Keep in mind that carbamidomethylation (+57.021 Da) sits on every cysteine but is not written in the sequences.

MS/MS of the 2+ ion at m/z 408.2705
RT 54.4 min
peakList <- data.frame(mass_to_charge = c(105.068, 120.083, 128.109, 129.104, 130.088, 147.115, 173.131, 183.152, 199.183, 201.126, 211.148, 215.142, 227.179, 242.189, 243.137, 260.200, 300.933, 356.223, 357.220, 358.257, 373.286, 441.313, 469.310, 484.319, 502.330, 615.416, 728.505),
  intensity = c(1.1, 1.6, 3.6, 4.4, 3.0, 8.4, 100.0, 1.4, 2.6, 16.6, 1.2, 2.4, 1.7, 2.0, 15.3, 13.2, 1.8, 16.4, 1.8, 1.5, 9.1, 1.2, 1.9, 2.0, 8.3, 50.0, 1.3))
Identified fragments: {"147.115": "y1 +K", "260.200": "y2 +L", "373.286": "y3 +I", "502.330": "y4 +E", "615.416": "y5 +L", "728.505": "y6 +I", "201.126": "b2 +SI", "129.104": "y1-H2O", "130.088": "y1-NH3", "242.189": "y2-H2O", "484.319": "y4-H2O", "173.131": "a2", "199.183": "int. IL-CO", "215.142": "int. LE-CO", "227.179": "int. IL", "243.137": "int. LE", "356.223": "int. ILE", "469.310": "int. ILEI"}
Best candidate: SILEILK
Certainty: high, 99%
Other candidates: -
Elemental formula: C38H70N8O11 | Calculated mass: 814.5164 Da | Error: +12.3 ppm | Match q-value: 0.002 | Measured neutral mass: 814.526 Da | Order not shown by the fragments: none

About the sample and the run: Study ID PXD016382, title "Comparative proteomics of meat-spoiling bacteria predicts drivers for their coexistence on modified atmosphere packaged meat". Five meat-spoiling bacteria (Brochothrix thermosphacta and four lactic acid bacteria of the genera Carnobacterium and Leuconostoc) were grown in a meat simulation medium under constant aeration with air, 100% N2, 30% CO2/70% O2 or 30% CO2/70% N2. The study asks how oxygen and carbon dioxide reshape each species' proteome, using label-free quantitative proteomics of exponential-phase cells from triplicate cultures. Protease used: trypsin. Fragment spectra were generated by HCD and measured on Q Exactive HF-X.